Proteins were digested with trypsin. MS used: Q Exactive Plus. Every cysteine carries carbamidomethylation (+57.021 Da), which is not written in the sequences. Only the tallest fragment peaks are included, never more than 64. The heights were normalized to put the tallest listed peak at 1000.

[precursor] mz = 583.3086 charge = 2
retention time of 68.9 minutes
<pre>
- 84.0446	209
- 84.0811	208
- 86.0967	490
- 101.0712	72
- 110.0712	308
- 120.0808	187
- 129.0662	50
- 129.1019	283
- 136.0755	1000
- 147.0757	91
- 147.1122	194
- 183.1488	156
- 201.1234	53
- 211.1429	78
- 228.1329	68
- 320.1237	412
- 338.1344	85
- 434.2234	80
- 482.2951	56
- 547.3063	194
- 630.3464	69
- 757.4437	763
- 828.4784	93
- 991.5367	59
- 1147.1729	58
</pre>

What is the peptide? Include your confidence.
1) SSYAPIISAEK - 99%

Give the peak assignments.
Imm-E-H2O (84.0446), Imm-K-NH3 (84.0811), Imm-L/I (86.0967), y1-H2O (129.1019), Imm-Y (136.0755), a2 (147.0757), y1 (147.1122), internal PI-CO (183.1488), internal IS (201.1234), internal PI (211.1429), b3-H2O (320.1237), b3 (338.1344), y4 (434.2234), internal PIISA (482.2951), y5 (547.3063), y7 (757.4437), y8 (828.4784), y9 (991.5367)